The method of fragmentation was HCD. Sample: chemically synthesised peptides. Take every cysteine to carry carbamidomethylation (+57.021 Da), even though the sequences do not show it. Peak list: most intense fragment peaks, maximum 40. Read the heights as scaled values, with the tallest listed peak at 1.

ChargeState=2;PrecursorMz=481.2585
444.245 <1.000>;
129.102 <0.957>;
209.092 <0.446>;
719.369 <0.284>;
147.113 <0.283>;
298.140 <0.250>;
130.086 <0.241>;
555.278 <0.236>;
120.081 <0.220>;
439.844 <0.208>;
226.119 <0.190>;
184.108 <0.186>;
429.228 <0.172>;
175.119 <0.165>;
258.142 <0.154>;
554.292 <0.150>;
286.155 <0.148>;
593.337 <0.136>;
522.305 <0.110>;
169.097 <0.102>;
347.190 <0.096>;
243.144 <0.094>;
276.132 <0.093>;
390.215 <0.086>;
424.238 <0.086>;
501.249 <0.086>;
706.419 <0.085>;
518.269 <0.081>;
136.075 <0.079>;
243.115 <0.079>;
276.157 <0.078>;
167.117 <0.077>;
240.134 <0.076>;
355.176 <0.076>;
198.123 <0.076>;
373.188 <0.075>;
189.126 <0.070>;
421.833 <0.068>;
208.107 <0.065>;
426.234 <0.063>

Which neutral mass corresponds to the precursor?
It comes to 960.502 Da, via (m/z − 1.00728) × 2.

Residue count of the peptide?
8 residues.

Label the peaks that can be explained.
y1+ 147.11; y2+ 276.16; y3+ 347.19; y4+ 444.25; y6+ 719.37; y7++ 424.24; b2+ 243.14; b3+ 390.22; b4+ 518.27; y1-H2O+ 129.10; y1-NH3+ 130.09; y2-H2O+ 258.14; y4-H2O+ 426.23; y5-H2O+ 554.29; y5-NH3+ 555.28; b2-NH3+ 226.12; b3-NH3+ 373.19; b4-NH3+ 501.25; int(PA) 169.10; int(FQ) 276.13; int(PAE) 298.14; Imm-F 120.08

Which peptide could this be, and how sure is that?
NKFQPAEK - very high

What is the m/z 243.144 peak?
m/z 243.144 is b2+: the first 2 residues (NK), charge 1+.

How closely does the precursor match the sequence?
From the calculated m/z, 481.2587, an error of -0.5 ppm follows.

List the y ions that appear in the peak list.
y1, y2, y3, y4, y6 and y7.

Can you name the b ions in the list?
b2, b3 and b4.